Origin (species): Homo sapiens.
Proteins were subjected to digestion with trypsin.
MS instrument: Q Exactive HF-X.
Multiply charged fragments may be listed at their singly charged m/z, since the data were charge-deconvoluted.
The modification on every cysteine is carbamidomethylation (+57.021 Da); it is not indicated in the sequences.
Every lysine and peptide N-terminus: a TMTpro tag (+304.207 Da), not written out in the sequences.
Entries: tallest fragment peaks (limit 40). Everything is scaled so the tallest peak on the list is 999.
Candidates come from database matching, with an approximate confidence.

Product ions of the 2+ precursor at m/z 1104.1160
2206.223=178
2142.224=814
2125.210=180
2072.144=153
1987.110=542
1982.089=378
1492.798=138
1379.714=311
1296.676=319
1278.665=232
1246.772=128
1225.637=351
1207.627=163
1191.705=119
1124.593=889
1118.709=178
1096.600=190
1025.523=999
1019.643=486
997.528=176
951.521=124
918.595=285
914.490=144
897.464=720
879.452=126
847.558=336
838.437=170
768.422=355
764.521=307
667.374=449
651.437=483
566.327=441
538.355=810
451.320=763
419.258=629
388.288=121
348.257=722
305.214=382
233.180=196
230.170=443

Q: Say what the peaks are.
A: 451.32 [y1+] | 538.36 [y2+] | 651.44 [y3+] | 764.52 [y4+] | 419.26 [b1+] | 566.33 [b2+] | 667.37 [b3+] | 768.42 [b4+] | 897.46 [b5+] | 1025.52 [b6+] | 1124.59 [b7+] | 1225.64 [b8+] | 1296.68 [b9+] | 847.56 [y5-CH4SO+] | 918.60 [y6-CH4SO+] | 1019.64 [y7-CH4SO+] | 1118.71 [y8-CH4SO+] | 1246.77 [y9-CH4SO+] | 879.45 [b5-H2O+] | 1207.63 [b8-H2O+] | 1278.67 [b9-H2O+] | 1379.71 [b10-CH4SO+] | 1492.80 [b11-CH4SO+] | 997.53 [a6+] | 1096.60 [a7+] | 305.21 [intact tag]

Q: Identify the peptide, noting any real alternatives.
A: NFTTEQVTAM[Oxidation]LLSK
Probability: 99%
Lower-ranked matches: none